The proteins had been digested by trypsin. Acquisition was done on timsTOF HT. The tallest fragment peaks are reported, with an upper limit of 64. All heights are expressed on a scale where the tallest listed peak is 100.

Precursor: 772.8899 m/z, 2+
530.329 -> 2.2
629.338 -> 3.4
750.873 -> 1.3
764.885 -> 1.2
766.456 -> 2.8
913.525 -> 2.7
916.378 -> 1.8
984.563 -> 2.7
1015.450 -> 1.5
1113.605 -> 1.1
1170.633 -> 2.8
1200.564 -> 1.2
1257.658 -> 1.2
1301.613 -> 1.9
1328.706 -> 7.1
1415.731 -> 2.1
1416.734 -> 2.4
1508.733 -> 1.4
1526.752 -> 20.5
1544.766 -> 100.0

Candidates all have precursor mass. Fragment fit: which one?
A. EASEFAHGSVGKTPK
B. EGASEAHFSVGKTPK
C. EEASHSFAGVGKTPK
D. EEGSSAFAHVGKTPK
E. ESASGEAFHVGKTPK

Candidate E. Count the b and y ions that match: 8 for A, 6 for B, 6 for C, 8 for D and 14 for E.

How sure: 99%
Assignments:
* 530.329 = y5
* 629.338 = y12++
* 766.456 = y7
* 913.525 = y8
* 916.378 = b9
* 984.563 = y9
* 1015.450 = b10
* 1113.605 = y10
* 1170.633 = y11
* 1200.564 = b12
* 1257.658 = y12
* 1301.613 = b13
* 1328.706 = y13
* 1415.731 = y14
* 1416.734 = y14 13C
* 1544.766 = parent